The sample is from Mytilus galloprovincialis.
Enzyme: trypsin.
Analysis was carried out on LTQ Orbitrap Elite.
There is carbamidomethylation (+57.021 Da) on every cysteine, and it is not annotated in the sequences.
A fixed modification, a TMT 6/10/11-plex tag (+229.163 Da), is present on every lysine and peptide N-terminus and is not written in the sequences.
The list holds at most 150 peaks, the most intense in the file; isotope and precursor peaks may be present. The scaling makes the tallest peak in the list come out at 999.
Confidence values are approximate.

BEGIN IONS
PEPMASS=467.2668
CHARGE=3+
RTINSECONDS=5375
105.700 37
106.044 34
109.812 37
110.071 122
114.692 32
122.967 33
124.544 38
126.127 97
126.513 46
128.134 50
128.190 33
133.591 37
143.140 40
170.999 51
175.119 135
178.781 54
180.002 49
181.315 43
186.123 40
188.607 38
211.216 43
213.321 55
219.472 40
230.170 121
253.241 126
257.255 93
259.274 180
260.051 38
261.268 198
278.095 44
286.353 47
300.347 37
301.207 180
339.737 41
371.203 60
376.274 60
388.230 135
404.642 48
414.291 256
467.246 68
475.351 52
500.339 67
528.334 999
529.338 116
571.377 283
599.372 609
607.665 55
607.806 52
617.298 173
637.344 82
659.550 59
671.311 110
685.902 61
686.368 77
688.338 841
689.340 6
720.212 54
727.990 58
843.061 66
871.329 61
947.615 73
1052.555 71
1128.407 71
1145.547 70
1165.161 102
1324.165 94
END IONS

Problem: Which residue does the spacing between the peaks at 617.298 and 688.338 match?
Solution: The residue matching the gap of 71.040 is alanine (A), residue mass 71.037.

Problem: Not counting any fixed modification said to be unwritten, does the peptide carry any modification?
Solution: No.

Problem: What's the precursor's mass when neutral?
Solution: 1398.779 Da [(m/z − 1.00728) × 3].

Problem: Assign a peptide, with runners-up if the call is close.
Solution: ALNAIANDNVR
Confidence: confident

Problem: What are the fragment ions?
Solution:
175.119 y1
388.230 y3
617.298 y5
688.338 y6
301.207 b1
414.291 b2
528.334 b3
599.372 b4
371.203 y3-NH3
671.311 y6-NH3
500.339 a3
571.377 a4
230.170 cleaved tag
126.127 reporter ion
128.134 reporter ion
529.338 b3 isotope
689.340 y6 isotope

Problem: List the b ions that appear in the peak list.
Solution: b1, b2, b3 and b4.

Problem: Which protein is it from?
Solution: Filamin (MGAL_10B000650, A0A8B6DL76), residues 92 to 102.

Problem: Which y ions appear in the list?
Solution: y1, y3, y5 and y6.

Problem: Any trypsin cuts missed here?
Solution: Zero missed sites.